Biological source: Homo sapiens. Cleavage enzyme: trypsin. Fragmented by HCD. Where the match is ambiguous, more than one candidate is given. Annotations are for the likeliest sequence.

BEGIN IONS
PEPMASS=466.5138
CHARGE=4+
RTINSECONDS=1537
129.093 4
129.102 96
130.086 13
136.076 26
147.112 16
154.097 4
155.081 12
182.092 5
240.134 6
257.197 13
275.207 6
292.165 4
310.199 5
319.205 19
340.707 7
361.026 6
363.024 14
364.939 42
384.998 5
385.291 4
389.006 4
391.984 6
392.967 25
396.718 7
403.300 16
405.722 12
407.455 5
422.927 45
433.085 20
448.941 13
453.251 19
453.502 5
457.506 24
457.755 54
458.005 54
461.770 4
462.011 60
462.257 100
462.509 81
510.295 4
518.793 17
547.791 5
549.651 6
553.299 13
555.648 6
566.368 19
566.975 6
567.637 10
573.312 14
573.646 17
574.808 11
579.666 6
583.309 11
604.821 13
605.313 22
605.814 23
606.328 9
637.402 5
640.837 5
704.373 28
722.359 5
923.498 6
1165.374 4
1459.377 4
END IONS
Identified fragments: 147.112: y1 +K; 275.207: y2 +K; 403.300: y3 +K; 566.368: y4 +Y; 637.402: y5 +A; 319.205: y5 2+; 923.498: y8 +GND; 462.257: y8 2+; 518.793: y9 2+ +L; 583.309: y10 2+ +E; 129.102: y1-H2O; 130.086: y1-NH3; 257.197: y2-H2O; 385.291: y3-H2O; 453.251: y8-H2O 2+; 574.808: y10-NH3 2+; 182.092: b2-H2O; 553.299: b5-NH3; 340.707: b6-H2O 2+; 405.722: b7-NH3 2+; 461.770: b8-H2O 2+; 547.791: b10-NH3 2+; 604.821: b11-H2O 2+; 605.313: b11-NH3 2+; 640.837: b12-NH3 2+; 722.359: b13-NH3 2+; 462.011: precursor-H2O 4+; 136.076: immonium Y; 605.814: b11-NH3 2+ M+1
Assignment: QALKEKELGNDAYKKK - 0.99
Theoretical neutral mass: 1862.0262 Da
Share of listed intensity explained: 50%
Bond coverage: 8 of 15
Source protein: Stress-induced-phosphoprotein 1 (STIP1, P31948)
Location: 224-239
Residues the ladder does not order: Q1-K6, G9-D11